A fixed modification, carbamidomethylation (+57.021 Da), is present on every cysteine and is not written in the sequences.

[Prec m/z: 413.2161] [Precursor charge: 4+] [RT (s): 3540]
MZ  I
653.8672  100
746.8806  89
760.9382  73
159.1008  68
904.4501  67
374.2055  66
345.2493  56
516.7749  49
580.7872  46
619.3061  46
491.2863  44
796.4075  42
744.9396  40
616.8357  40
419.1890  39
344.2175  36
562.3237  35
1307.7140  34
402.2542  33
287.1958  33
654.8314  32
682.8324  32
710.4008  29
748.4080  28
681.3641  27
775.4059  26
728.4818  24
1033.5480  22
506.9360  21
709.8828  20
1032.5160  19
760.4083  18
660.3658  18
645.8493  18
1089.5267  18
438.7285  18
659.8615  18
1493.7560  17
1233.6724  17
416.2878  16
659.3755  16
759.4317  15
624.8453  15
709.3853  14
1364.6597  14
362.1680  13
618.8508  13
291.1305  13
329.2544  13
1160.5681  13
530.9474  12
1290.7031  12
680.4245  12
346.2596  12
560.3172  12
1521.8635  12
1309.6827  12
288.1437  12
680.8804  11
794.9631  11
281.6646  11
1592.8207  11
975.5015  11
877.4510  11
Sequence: DTGAGSIREAGGAFGKR
Reliability: near certain
Modified residues: none; Molecular formula: C68H112N24O24; Calculated monoisotopic mass: 1648.8281 Da; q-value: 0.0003; Taxon: Mus musculus
Ion assignments: z1 = 159.1008; z5^2 = 281.6646; z2 = 287.1958; c3 = 291.1305; z3 = 344.2175; c4 = 362.1680; z8^2 = 374.2055; c5 = 419.1890; z9^2 = 438.7285; z4 = 491.2863; z16^3 = 506.9360; z10^2 = 516.7749; z5 = 562.3237; c13^2 = 580.7872; z12^2 = 616.8357; c7 = 619.3061; c15^2 = 682.8324; c16^2 = 746.8806; z8+H = 748.4080; c8 = 775.4059; z9+H = 877.4510; c9 = 904.4501; c11 = 1032.5160; c12 = 1089.5267; c13 = 1160.5681; z12+H = 1233.6724; c15 = 1364.6597

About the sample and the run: The sample under study is from Mus musculus. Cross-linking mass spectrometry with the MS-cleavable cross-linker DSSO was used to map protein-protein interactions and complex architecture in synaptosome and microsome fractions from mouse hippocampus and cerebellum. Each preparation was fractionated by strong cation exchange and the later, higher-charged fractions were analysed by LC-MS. Recorded for this sample: run type: fraction series; strain: C57BL/6; material: cerebellum; extract: synaptosome fraction; treatment: DSSO cross-linking; fraction: SCX fraction 18. Peptides were produced with trypsin as the protease. The fragmentation method was ETD, and the measurements were made on LTQ Orbitrap Elite.